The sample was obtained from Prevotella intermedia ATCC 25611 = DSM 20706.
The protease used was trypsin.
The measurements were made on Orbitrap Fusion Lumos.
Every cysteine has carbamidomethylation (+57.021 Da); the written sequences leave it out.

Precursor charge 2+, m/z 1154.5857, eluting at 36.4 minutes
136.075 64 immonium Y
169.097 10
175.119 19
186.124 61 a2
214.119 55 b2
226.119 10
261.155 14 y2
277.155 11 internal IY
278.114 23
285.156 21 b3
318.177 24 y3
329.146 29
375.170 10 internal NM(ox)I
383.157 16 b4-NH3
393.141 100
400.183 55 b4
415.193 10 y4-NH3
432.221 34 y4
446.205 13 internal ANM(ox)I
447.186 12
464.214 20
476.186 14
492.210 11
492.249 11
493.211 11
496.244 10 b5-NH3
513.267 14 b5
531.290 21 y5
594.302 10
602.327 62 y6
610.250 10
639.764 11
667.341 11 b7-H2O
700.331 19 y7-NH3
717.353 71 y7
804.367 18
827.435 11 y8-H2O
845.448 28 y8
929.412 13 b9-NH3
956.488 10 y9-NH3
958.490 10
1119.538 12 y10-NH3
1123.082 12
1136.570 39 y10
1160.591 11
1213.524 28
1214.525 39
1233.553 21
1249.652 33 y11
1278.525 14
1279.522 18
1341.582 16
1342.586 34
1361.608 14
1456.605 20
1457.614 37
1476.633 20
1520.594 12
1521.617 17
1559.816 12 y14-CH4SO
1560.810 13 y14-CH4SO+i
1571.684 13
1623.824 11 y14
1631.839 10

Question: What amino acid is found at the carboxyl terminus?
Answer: Lysine (K)

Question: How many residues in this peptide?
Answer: The peptide is 21 residues long.

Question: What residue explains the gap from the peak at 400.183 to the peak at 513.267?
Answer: The separation is 113.084, consistent with leucine or isoleucine (L/I) at residue mass 113.084.

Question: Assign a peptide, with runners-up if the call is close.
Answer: NVADLTANM(ox)IIYQKDAVNGNK
Conf.: 99%

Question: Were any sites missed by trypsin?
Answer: 1, namely after K14.

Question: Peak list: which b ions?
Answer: b2, b3, b4 and b5.

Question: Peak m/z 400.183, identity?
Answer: mz=400.183; ion=b4; description=the first 4 residues (NVAD), charge 1+